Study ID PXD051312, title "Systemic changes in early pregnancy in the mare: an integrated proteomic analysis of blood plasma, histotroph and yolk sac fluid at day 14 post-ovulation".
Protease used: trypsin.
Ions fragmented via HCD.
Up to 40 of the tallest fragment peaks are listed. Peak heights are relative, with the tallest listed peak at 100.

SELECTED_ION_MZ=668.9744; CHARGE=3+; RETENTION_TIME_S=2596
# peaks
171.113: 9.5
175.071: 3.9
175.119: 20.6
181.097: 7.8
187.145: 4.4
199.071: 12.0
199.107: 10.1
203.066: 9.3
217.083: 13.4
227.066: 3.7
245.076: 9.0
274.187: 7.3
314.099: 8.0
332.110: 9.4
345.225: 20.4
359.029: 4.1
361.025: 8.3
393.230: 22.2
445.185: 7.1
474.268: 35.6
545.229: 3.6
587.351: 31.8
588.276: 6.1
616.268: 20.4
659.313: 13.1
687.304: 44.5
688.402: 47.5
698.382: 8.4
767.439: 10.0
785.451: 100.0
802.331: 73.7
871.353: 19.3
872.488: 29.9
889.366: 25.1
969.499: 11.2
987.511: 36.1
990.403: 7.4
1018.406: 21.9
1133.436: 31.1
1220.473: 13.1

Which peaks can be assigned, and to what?
175.119 → y1
274.187 → y2
345.225 → y3
474.268 → y4
587.351 → y5
688.402 → y6
785.451 → y7
393.230 → y7²⁺
872.488 → y8
987.511 → y9
245.076 → b2
545.229 → b5
616.268 → b6
687.304 → b7
802.331 → b8
889.366 → b9
445.185 → b9²⁺
1018.406 → b10
1133.436 → b11
1220.473 → b12
767.439 → y7-H2O
969.499 → y9-H2O
227.066 → b2-H2O
871.353 → b9-H2O
217.083 → a2
588.276 → a6
659.313 → a7
171.113 → internal AV
175.071 → internal DS-CO
181.097 → internal PT-H2O
199.107 → internal PT
203.066 → internal DS
314.099 → internal DSE-H2O
332.110 → internal DSE

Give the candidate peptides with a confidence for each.
DERGSAADSEDSPTIEAVR (confidence 99%)